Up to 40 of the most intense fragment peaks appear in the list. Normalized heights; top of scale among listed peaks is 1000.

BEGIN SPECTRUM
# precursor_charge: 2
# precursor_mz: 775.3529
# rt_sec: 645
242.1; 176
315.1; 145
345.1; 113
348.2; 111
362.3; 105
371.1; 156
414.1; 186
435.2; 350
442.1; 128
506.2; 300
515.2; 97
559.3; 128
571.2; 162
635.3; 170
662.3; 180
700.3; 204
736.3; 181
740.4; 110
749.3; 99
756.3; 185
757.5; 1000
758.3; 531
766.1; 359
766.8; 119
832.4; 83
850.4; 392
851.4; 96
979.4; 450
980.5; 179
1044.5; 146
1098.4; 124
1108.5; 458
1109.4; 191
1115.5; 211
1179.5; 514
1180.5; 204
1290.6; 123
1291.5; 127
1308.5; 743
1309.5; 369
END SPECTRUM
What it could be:
#1 LQEAEENTEASNSK - 99%
Mods: none
Share of listed intensity explained: 70%
Backbone bonds with an ion: 10 of 13
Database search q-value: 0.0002
Measured neutral mass: 1548.691 Da
Residues whose order the peaks leave open: L1-Q2, N12-K14
Ion assignments: y3 348.2, y4 435.2, y5 506.2, y6 635.3, y7 736.3, y8 850.4, y9 979.4, y10 1108.5, y11 1179.5, y12 1308.5, b2 242.1, b3 371.1, b4 442.1, b5 571.2, b6 700.3, b9 1044.5, b10 1115.5, y8-H2O 832.4, y12-NH3 1291.5, b10-NH3 1098.4, a4 414.1, prec-H2O++ 766.1, y8 M+1 851.4, y9 M+1 980.5, y10 M+1 1109.4, y11 M+1 1180.5, y12 M+1 1309.5

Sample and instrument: The sample material stems from Rattus norvegicus. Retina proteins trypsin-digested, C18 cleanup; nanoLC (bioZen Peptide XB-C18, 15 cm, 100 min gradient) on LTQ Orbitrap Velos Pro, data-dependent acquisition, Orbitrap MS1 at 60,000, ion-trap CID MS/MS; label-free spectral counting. Recorded for this sample: strain: Brown Norway; material: retina. enzyme=trypsin. Instrument = LTQ Orbitrap Velos. Fragment tolerance: 0.5 m/z.